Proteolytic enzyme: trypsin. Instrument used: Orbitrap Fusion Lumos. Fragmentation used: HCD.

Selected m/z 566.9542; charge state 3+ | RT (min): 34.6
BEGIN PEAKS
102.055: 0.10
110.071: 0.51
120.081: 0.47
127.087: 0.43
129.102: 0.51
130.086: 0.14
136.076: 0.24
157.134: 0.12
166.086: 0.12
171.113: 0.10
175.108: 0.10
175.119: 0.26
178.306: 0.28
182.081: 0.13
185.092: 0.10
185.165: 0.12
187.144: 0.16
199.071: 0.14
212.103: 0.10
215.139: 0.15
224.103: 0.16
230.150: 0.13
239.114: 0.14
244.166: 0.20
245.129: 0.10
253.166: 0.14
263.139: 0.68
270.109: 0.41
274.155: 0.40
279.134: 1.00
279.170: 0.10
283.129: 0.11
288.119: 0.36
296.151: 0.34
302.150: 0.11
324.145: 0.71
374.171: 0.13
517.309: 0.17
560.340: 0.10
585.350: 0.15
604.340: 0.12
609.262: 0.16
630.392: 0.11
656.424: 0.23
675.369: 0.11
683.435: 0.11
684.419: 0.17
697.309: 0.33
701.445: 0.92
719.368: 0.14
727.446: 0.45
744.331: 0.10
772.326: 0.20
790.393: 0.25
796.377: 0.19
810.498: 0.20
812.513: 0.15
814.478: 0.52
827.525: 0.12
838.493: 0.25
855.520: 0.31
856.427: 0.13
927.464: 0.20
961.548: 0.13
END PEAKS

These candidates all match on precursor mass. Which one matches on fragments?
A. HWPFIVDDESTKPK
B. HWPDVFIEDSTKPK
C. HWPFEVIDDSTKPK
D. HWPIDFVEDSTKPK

The answer is C.

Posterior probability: 99%
Marked peaks: 102.055 imm. E, 110.071 imm. H, 120.081 imm. F, 129.102 y(1)-H2O, 130.086 y(1)-NH3, 244.166 y(2), 296.151 a(2), 324.145 b(2), 374.171 int. PFE, 560.340 y(5), 675.369 y(6), 697.309 b(5), 790.393 y(7), 796.377 b(6)